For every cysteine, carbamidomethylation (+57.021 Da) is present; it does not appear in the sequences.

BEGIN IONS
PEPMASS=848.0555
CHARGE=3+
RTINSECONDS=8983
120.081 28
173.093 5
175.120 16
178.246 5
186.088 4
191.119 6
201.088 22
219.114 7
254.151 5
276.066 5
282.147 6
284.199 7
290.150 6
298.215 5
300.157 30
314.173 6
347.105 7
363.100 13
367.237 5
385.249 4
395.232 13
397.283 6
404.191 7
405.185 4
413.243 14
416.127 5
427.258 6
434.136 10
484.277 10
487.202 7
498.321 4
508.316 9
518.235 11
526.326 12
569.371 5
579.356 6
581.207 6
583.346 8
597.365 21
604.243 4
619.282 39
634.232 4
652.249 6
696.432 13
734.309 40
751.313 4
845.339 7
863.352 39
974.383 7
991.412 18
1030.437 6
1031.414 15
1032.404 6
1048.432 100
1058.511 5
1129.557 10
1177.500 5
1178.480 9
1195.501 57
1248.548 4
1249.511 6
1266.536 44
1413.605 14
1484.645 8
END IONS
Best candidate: EAVLLAVSCDAFAFGQEDTNNDR
Estimated confidence: 99%
Modified residues: only the fixed ones
Error: +0.2 ppm
Cleavages seen: 19 of 22
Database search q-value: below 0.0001
Measured neutral mass: 2541.145 Da
Order not fixed by the main ion series: E1-A2, S8-D10
Fragment matches: y9+ (1048.432) | y10+ (1195.501) | y11+ (1266.536) | y6+ (734.309) | y7+ (863.352) | y5+ (619.282) | b3+ (300.157) | F immonium (120.081) | b2+ (201.088) | b6+ (597.365) | y8+ (991.412) | y1+ (175.120) | y9-NH3+ (1031.414) | y12+ (1413.605) | b4+ (413.243) | internal SCD (363.100) | b7+ (696.432) | b4-H2O+ (395.232) | b5+ (526.326) | y4+ (518.235) | b11+ (1129.557) | internal SCDA (434.136) | b5-H2O+ (508.316) | y10-NH3+ (1178.480) | y13+ (1484.645) | internal AVL (284.199) | y8-NH3+ (974.383) | y7-H2O+ (845.339) | y3+ (404.191) | y8-H2O++ (487.202) | internal AF (219.114) | internal CDA (347.105) | internal AVLL (397.283) | y11-NH3+ (1249.511) | b6-H2O+ (579.356) | b3-H2O+ (282.147) | internal AF-CO (191.119) | y2+ (290.150) | a6+ (569.371) | a2+ (173.093) | internal LLA (298.215) | internal CD (276.066) | y10-H2O+ (1177.500) | a4+ (385.249) | internal GQ (186.088)

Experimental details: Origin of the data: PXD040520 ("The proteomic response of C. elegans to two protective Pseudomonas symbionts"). This one is from Caenorhabditis elegans. Sample details: material: whole body; genotype: wild type; treatment: Pseudomonas lurida MYb11; time: 12 h post L4 (young adult); medium: peptone-free medium plates. The digestion used trypsin. The instrument in this experiment was Orbitrap Fusion Lumos; ions were fragmented by HCD.